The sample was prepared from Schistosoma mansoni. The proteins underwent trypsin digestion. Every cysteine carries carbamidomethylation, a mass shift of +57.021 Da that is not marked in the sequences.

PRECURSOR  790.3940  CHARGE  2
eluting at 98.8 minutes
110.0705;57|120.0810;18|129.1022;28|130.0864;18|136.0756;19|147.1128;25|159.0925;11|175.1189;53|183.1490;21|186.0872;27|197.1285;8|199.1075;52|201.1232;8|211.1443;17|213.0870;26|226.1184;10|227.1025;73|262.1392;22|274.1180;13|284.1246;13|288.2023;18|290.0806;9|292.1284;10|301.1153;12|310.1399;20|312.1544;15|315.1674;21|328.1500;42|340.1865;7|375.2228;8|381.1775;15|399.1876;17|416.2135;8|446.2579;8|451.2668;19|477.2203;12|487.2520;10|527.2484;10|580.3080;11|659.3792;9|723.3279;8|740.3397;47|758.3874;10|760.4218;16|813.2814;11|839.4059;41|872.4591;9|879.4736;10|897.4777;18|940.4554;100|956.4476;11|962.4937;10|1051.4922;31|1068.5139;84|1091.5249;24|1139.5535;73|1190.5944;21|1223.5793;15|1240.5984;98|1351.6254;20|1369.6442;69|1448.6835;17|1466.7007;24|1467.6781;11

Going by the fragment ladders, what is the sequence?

The precursor, m/z 790.3940 with charge state 2+, has neutral mass 1578.773 Da.

We read the y series from the C-terminus, starting from water plus a proton (19.018):
y1 175.1189: +156.1011 = R
y2 288.2023: +113.0834 = L/I
y3 451.2668: +163.0645 = Y
y4 580.3080: +129.0412 = E
y5 740.3397: +160.0317 = C(+57.02)
y6 839.4059: +99.0662 = V
y7 940.4554: +101.0495 = T
y8 1068.5139: +128.0585 = Q
y9 1139.5535: +71.0396 = A
y10 1240.5984: +101.0449 = T
y11 1369.6442: +129.0458 = E
y12 1466.7007: +97.0565 = P
MH+ - last y ion: 113.08 = L/I

With a proton (1.007) as the starting point, the b ladder from the N-terminus reads:
b2 211.1443: +210.1370 = possibly L/I + P
b3 340.1865: +129.0422 = E

Assigned peptide IPETAQTVCEYIR, theoretical mass 1578.771 Da. Caveat: nothing in these steps tells L from I.

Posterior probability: 0.99
Ions assigned: y1 at 175.12; y2 at 288.20; y3 at 451.27; y4 at 580.31; y5 at 740.34; y6 at 839.41; y7 at 940.46; y8 at 1068.51; y9 at 1139.55; y10 at 1240.60; y11 at 1369.64; y12 at 1466.70; b2 at 211.14; b3 at 340.19; y8-NH3 at 1051.49; y10-NH3 at 1223.58; y11-H2O at 1351.63; y12-H2O at 1448.68; a2 at 183.15; internal-PE-CO at 199.11; internal-TV at 201.12; internal-PE at 227.10; internal-CE at 290.08; internal-PET-H2O at 310.14; internal-PET at 328.15; internal-PETA at 399.19; internal-PETAQ at 527.25; imm Y at 136.08